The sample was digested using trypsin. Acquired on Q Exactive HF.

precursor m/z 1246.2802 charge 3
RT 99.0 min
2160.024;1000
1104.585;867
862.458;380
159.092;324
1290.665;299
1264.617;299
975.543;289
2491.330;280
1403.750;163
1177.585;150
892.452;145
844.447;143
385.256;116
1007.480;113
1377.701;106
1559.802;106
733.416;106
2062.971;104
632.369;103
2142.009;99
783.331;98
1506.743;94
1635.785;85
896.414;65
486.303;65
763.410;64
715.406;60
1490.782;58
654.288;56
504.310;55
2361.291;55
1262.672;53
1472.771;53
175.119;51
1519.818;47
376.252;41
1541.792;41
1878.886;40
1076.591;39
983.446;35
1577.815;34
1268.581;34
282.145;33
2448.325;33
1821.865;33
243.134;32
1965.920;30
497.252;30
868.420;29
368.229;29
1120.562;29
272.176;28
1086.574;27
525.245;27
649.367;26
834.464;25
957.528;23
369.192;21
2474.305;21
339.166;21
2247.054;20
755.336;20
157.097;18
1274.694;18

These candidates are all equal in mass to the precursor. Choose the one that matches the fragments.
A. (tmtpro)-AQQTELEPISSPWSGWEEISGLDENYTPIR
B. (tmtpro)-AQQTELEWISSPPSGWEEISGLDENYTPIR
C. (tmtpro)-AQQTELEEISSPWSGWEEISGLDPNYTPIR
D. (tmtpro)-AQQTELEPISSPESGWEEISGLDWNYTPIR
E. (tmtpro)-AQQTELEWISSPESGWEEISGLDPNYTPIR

The answer is B, (tmtpro)-AQQTELEWISSPPSGWEEISGLDENYTPIR.

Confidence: confident, 99%
Marked peaks: 2160.024 (y19+), 1104.585 (b7+), 862.458 (b5+), 159.092 (Imm-W), 1290.665 (b8+), 1264.617 (y11+), 975.543 (b6+), 1403.750 (b9+), 1177.585 (y10+), 892.452 (y7+), 844.447 (b5-H2O+), 385.256 (y3+), 1007.480 (y8+), 1377.701 (y12+), 1559.802 (b11-H2O+), 733.416 (b4+), 2062.971 (y18+), 632.369 (b3+), 2142.009 (y19-H2O+), 1506.743 (y13+), 1635.785 (y14+), 486.303 (y4+), 763.410 (y6+), 715.406 (b4-H2O+), 1490.782 (b10+), 654.288 (int PPSGWE), 504.310 (b2+), 1262.672 (a8+), 1472.771 (b10-H2O+), 175.119 (y1+), 376.252 (b1+), 1878.886 (y16+), 1076.591 (a7+), 1577.815 (b11+), 282.145 (int SPP), 1821.865 (y15+), 243.134 (int EL), 1965.920 (y17+), 368.229 (y3-NH3+), 1120.562 (y9+), 1086.574 (b7-H2O+), 525.245 (int PPSGW), 649.367 (y5+), 834.464 (a5+), 957.528 (b6-H2O+), 339.166 (int PPSG), 2247.054 (y20+)